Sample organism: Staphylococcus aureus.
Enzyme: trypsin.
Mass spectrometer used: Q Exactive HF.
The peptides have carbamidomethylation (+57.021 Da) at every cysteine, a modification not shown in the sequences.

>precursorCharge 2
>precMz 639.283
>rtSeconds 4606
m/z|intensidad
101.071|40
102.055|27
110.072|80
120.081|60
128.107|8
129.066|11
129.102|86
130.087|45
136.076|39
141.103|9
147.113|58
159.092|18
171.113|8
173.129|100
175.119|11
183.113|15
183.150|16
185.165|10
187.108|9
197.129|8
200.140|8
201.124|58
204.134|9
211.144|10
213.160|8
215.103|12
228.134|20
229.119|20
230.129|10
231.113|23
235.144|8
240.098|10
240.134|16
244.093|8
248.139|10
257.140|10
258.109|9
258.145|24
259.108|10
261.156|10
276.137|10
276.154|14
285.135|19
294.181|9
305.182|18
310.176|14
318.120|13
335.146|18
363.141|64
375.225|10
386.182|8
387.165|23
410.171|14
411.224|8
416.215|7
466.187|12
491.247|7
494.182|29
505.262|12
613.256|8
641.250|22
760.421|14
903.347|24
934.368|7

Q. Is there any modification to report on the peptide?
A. Yes, this peptide has cyclisation to pyroglutamate on the N-terminus.

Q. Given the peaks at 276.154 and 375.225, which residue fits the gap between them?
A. The distance between the peaks is 99.071, which fits the residue mass of valine (V), 99.068.

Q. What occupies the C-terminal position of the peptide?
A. That is lysine (K).

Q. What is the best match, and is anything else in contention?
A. (-17.03)-QNHMFFDVEK [very strong]

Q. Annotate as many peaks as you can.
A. imm Q at 101.071; imm E at 102.055; imm H at 110.072; imm F at 120.081; y1-H2O at 129.102; y1-NH3 at 130.087; y1 at 147.113; y2-H2O at 258.145; y2 at 276.154; a3 at 335.146; b3 at 363.141; y3 at 375.225; internal-FFD at 410.171; a4 at 466.187; b4 at 494.182; a5 at 613.256; b5 at 641.250; b7 at 903.347